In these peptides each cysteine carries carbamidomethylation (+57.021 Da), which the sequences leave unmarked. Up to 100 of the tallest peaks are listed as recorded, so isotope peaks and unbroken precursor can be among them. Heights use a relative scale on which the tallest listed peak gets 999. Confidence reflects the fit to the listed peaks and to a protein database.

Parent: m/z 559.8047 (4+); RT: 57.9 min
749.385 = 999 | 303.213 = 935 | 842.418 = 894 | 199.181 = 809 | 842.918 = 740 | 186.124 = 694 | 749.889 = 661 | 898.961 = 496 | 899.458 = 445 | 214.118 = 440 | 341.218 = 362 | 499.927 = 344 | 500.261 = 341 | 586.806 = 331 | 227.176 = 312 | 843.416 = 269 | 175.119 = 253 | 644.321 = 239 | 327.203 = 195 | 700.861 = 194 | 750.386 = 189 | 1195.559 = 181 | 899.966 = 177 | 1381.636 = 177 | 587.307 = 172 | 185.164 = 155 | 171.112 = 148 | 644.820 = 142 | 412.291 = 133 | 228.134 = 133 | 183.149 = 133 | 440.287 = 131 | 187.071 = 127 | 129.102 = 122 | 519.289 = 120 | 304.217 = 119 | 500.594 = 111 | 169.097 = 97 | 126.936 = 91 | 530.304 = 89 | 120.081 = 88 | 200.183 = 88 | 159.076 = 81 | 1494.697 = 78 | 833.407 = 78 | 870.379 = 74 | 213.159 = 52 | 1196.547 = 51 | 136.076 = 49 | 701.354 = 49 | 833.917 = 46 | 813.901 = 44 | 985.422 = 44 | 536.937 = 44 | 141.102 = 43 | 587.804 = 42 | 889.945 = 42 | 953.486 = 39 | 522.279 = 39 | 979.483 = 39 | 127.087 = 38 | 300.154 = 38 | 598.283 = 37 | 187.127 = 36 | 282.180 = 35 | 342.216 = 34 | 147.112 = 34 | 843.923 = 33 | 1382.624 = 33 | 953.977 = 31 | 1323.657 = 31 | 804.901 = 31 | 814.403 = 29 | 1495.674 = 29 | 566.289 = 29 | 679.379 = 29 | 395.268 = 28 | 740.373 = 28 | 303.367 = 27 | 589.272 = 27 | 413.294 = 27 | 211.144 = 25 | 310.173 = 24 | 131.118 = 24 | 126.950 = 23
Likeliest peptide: IINVIGEPIDERGPVDTDKR, 0.99
Modifications: none; Chemical formula: C96H162N28O33; Error: +1.7 ppm; Matched intensity: 86%; Backbone bonds with an ion: 13 of 19; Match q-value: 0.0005; Protein: ATP synthase subunit beta (ATP5B, A0A2B4SJB0); Taxon: Stylophora pistillata; Order taken from the database: R12-D16, T17-D18
Peak identities:
159.076,internal-GE-CO
171.112,internal-IG
175.119,y1
183.149,internal-PI-CO
185.164,internal-VI-CO
186.124,internal-NV-CO
187.071,internal-GE
187.127,internal-NV-CO iso1
199.181,a2
200.183,a2 iso1
211.144,internal-PI
213.159,internal-VI
214.118,internal-NV
227.176,b2
228.134,internal-IN
300.154,internal-IGE
303.213,y2
304.217,y2 iso1
327.203,internal-INV
341.218,b3
412.291,a4
413.294,a4 iso1
440.287,b4
499.927,y13^3
500.261,y13^3 iso1
500.594,y13^3 iso2
519.289,y4
522.279,y9^2
586.806,y10^2
587.307,y10^2 iso1
587.804,y10^2 iso2
644.321,y11^2
644.820,y11^2 iso1
700.861,y12^2
749.385,y13^2
749.889,y13^2 iso1
750.386,y13^2 iso2
804.901,y14-H2O^2
813.901,y14^2
814.403,y14^2 iso1
833.407,y15-H2O^2
842.418,y15^2
842.918,y15^2 iso1
843.416,y15^2 iso2
843.923,y15^2 iso3
898.961,y16^2
899.458,y16^2 iso1
899.966,y16^2 iso2

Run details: In terms of species, the sample is from Stylophora pistillata. Conditions of this sample: material: whole body tissue; treatment: seawater pCO2 ~940 ppm; time: 62 days; medium: seawater at 28 C; method: Q Exactive HF, label-free. Protein cleavage by trypsin. Peptide fragmentation: HCD.